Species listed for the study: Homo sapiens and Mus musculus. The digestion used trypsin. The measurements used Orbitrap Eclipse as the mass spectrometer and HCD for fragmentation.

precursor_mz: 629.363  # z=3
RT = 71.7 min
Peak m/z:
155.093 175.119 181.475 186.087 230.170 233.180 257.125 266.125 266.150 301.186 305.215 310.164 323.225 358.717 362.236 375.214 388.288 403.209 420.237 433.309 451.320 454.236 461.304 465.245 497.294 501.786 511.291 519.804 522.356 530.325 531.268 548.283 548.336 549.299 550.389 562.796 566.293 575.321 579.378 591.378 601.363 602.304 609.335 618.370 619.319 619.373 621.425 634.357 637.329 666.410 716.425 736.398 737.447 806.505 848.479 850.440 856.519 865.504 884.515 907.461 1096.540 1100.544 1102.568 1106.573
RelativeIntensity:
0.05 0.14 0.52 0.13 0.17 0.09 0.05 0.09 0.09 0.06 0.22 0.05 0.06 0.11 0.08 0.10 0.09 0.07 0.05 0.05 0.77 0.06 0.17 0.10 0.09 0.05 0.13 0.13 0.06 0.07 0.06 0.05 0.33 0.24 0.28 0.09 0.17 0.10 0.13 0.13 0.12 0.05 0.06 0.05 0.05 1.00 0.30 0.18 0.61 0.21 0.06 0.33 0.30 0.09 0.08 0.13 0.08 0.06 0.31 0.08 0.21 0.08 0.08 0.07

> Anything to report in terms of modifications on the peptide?
Yes. What should be reported: a TMTpro tag on the N-terminus and a TMTpro tag on K14.

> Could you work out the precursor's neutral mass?
Computed: 1885.067 Da. Method: (m/z − 1.00728) × 3.

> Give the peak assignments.
451.32 y(1) +K(tmtpro), 522.36 y(2) +A, 579.38 y(3) +G, 666.41 y(4) +S, 737.45 y(5) +A, 865.50 y(6) +Q, 501.79 y(7)++ +H, 634.36 y(10)++ +PPA, 362.24 b(1) +(tmtpro)-G, 461.30 b(2) +V, 548.34 b(3) +S, 619.37 b(4) +A, 716.43 b(5) +P, 884.52 b(7) +PA, 511.29 b(8)++ +H, 575.32 b(9)++ +Q, 848.48 y(6)-NH3, 530.33 b(3)-H2O, 601.36 b(4)-H2O, 433.31 a(2), 591.38 a(4), 856.52 a(7), 266.13 internal HQ, 266.15 internal APP, 403.21 internal PPAH, 531.27 internal PPAHQ, 602.30 internal PPAHQA, 305.22 tag ion

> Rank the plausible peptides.
* (tmtpro)-GVSAPPAHQASGAK(tmtpro): near certain, 99%